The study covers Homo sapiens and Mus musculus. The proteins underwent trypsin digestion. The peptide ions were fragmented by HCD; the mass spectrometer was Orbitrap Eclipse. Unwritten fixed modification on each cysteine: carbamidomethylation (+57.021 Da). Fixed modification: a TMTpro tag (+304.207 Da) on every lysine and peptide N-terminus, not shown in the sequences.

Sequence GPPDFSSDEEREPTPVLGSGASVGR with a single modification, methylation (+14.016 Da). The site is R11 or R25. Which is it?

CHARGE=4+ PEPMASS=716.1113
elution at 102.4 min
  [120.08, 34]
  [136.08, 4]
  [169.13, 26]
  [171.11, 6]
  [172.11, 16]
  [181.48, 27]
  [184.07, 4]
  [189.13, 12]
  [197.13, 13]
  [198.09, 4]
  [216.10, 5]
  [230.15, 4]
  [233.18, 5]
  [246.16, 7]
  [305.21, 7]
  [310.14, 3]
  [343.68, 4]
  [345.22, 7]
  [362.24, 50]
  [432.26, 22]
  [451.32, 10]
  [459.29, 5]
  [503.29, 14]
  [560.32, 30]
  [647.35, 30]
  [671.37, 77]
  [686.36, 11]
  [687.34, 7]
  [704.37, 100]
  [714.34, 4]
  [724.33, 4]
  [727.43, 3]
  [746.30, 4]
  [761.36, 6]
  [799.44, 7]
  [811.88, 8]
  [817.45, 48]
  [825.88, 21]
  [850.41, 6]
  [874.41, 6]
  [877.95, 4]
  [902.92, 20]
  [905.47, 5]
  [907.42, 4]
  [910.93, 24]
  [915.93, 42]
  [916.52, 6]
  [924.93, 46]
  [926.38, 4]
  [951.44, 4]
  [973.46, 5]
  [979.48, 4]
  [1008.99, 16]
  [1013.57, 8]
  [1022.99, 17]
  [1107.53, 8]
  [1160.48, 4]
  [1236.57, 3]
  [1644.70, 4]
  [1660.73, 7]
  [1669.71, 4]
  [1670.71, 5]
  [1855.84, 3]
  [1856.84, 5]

Position of the modification: R25. Written out: GPPDFSSDEEREPTPVLGSGASVGR(+14.02). Checked against y8+ at 704.37, y9+ at 817.45 and b14++ at 924.93: R25 fits, no fit for R11.

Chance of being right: 90%
Fragment ions: 120.08 imm. F, 169.13 int PV-CO, 171.11 int LG, 172.11 y1-NH3+, 189.13 y1+, 197.13 int PV, 198.09 int SGA-H2O, 216.10 int SGA, 246.16 y2+, 305.21 cleaved tag, 310.14 int PPD, 343.68 y8-H2O++, 345.22 y3+, 362.24 b1+, 432.26 y4+, 459.29 b2+, 503.29 y5+, 560.32 y6+, 647.35 y7+, 671.37 b4+, 686.36 y8-H2O+, 687.34 y8-NH3+, 704.37 y8+, 761.36 b11++, 799.44 y9-H2O+, 817.45 y9+, 825.88 b12++, 874.41 b13++, 877.95 y17++, 905.47 b6+, 915.93 b14-H2O++, 916.52 y10+, 924.93 b14++, 973.46 b15++, 1013.57 y11+, 1022.99 b16++, 1107.53 b8+, 1236.57 b9+